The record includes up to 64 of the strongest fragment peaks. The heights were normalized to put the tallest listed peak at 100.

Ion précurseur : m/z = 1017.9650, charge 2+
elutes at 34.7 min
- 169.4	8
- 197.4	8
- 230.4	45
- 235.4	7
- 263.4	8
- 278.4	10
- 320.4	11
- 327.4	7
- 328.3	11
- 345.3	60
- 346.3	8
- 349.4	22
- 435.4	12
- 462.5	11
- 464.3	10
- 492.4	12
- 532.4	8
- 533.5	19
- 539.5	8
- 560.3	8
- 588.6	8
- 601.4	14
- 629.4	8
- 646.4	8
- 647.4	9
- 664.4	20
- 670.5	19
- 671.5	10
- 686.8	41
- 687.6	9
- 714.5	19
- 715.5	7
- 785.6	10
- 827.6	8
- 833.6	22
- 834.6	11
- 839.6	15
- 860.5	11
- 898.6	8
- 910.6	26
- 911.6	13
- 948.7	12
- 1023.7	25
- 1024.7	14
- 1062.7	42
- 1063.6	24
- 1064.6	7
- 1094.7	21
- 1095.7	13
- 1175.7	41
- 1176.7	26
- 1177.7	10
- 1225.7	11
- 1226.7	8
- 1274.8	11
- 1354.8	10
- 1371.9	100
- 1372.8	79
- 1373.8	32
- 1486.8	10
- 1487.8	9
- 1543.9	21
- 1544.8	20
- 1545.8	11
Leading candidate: NDDFGDPVINDYHAIAMK
ID confidence: confident, 99%
Calculated mass: 2033.9153 Da
Mass error: +0.1 ppm
Backbone bonds with an ion: 15 of 17
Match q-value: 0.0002
Observed mass: 2033.915 Da
Assigned peaks:
* 278.4 = y2
* 349.4 = y3
* 462.5 = y4
* 533.5 = y5
* 670.5 = y6
* 833.6 = y7
* 948.7 = y8
* 1062.7 = y9
* 1175.7 = y10
* 588.6 = y10^2
* 1274.8 = y11
* 1371.9 = y12
* 686.8 = y12^2
* 1486.8 = y13
* 1543.9 = y14
* 230.4 = b2
* 345.3 = b3
* 492.4 = b4
* 664.4 = b6
* 860.5 = b8
* 1354.8 = y12-17
* 327.4 = b3-18
* 328.3 = b3-17
* 532.4 = b5-17
* 646.4 = b6-18
* 647.4 = b6-17
* 464.3 = a4
* 671.5 = y6 isotope
* 834.6 = y7 isotope
* 1063.6 = y9 isotope
* 1176.7 = y10 isotope
* 1372.8 = y12 isotope
* 1487.8 = y13 isotope
* 1544.8 = y14 isotope

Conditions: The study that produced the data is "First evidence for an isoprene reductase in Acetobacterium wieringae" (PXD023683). Experimental condition: organism: enrichment culture (Acetobacterium wieringae and Comamonas sp.); material: cells; medium: H2/bicarbonate minimal medium; treatment: isoprene; time: 10 days. Proteolysis was carried out with trypsin. The measurements used Orbitrap Fusion Lumos as the mass spectrometer and HCD for fragmentation. Fragment masses are of low resolution, good to about 0.5 m/z.